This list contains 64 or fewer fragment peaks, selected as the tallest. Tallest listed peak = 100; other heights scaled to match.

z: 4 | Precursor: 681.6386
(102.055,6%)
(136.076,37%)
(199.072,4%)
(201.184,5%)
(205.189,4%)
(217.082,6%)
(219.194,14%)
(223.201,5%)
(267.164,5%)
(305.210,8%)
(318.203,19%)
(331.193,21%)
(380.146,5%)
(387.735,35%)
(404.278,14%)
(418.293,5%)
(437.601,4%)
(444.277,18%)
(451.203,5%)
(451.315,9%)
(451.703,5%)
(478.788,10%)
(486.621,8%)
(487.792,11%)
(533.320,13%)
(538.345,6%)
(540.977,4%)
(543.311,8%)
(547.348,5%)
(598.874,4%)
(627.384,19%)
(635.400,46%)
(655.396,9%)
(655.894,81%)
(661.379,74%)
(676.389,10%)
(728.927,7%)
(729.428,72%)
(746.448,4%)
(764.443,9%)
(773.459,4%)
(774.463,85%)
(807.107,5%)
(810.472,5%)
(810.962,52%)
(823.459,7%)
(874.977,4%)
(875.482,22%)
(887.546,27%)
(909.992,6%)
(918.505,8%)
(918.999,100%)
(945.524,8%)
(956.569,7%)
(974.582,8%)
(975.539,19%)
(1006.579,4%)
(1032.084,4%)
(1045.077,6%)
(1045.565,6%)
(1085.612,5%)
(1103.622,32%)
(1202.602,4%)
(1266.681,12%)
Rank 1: (itraq8)-VQ(deam)QLISEYFGGK(itraq8)EPSK(itraq8)
How sure: very high
Monoisotopic mass: 2722.5310 Da
Explained intensity: 79%
Bonds covered: 15 of 15
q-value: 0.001
Organism: Phaeodactylum tricornutum
Neutral mass: 2722.525 Da
Peak assignments:
918.999 → y11 2+
774.463 → b4
655.894 → y7 2+
661.379 → b3
729.428 → y8 2+
810.962 → y9 2+
635.400 → y3
136.076 → immonium Y
1103.622 → b7
887.546 → b5
875.482 → y10 2+
318.203 → y3 2+
627.384 → y6 2+
975.539 → y12 2+
404.278 → b1
533.320 → b2
1266.681 → b8
676.389 → int GGK(itraq8)E
451.315 → y1
764.443 → y4
974.582 → b6
305.210 → intact tag
486.621 → y8 3+
956.569 → b6-H2O
538.345 → y2
102.055 → immonium E
1045.077 → b13 2+
217.082 → int SE
909.992 → y11-H2O 2+
380.146 → int SEY
547.348 → int GGK(itraq8)
1085.612 → b7-H2O
598.874 → y5 2+
199.072 → int SE-H2O
437.601 → y7 3+
1032.084 → y13 2+
540.977 → y9 3+

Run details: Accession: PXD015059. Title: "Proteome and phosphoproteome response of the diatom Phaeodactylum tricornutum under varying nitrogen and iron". This one is from Phaeodactylum tricornutum. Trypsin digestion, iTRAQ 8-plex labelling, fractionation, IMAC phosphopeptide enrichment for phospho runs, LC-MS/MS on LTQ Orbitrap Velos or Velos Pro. Conditions of this sample: material: cells. Digestion of the proteins employed trypsin. The data come from LTQ Orbitrap Velos.